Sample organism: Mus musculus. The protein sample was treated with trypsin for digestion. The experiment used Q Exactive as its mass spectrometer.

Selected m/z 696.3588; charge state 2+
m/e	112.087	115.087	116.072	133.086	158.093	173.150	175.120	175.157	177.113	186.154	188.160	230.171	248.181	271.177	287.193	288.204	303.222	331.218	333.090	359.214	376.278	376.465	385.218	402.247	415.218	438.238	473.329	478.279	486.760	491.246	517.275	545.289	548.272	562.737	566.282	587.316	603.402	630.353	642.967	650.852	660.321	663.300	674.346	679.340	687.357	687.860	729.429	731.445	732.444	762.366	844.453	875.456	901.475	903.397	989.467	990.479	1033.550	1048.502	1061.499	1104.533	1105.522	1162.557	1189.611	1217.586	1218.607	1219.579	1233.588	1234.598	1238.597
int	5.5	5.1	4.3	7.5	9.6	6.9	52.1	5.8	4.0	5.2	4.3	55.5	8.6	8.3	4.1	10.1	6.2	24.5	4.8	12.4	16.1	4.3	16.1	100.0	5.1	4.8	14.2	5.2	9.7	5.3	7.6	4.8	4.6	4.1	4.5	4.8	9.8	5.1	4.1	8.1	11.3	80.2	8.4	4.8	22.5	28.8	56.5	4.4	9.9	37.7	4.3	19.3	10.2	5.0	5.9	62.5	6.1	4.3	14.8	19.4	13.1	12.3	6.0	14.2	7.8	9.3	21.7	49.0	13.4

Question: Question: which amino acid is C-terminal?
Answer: Arginine, written R.

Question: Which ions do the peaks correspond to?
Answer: 175.12 [y1+ +R], 288.20 [y2+ +L], 402.25 [y3+ +N], 517.28 [y4+ +D], 630.35 [y5+ +L], 729.43 [y6+ +V], 844.45 [y7+ +D], 901.48 [y8+ +G], 1061.50 [y9+ +C(+57.02)], 331.22 [b1+ +(+229.16)-T], 491.25 [b2+ +C(+57.02)], 548.27 [b3+ +G], 663.30 [b4+ +D], 762.37 [b5+ +V], 875.46 [b6+ +L], 990.48 [b7+ +D], 1104.53 [b8+ +N], 158.09 [y1-NH3+], 271.18 [y2-NH3+], 385.22 [y3-NH3+], 303.22 [a1+], 687.36 [prec-H2O++], 112.09 [immonium R-NH3], 230.17 [whole tag], 687.86 [prec-H2O++ isotope]

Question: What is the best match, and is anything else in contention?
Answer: (+229.16)-TC(+57.02)GDVLDNLR, secure, 99%

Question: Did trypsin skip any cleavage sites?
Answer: No missed cleavages.

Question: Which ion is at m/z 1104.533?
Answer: m/z 1104.533 is b8+: the first 8 residues (TCGDVLDN), charge 1+.

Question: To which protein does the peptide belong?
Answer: Spermine synthase (Sms, P97355), residues 236 to 245.